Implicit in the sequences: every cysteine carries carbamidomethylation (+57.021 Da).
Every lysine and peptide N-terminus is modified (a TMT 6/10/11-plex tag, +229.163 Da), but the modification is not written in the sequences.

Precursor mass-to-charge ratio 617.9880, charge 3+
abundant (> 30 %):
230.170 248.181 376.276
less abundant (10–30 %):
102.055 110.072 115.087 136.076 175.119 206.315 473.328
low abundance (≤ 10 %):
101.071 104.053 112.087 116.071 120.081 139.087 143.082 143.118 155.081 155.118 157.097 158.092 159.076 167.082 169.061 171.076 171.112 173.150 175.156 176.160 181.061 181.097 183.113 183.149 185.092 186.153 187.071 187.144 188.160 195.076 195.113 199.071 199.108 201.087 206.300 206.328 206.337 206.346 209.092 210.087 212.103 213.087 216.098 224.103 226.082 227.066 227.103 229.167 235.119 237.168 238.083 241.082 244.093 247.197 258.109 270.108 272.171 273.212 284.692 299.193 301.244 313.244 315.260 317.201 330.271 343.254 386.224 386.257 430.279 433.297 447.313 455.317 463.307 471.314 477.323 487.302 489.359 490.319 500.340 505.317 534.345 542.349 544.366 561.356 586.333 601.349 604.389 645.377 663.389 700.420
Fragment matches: no ion series assigned
Interpretation: none found
Observed mass: 1850.942 Da

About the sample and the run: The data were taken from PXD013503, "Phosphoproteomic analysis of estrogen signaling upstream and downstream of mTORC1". The biological source of the sample is Homo sapiens. Cells digested with trypsin, TMT-labelled, phosphopeptide-enriched and fractionated; LC-MS/MS on a Q Exactive. Recorded for this sample: strain: MCF-7; material: cells; mixed conditions: estrogen; estrogen plus rapamycin. These spectra were measured on Q Exactive.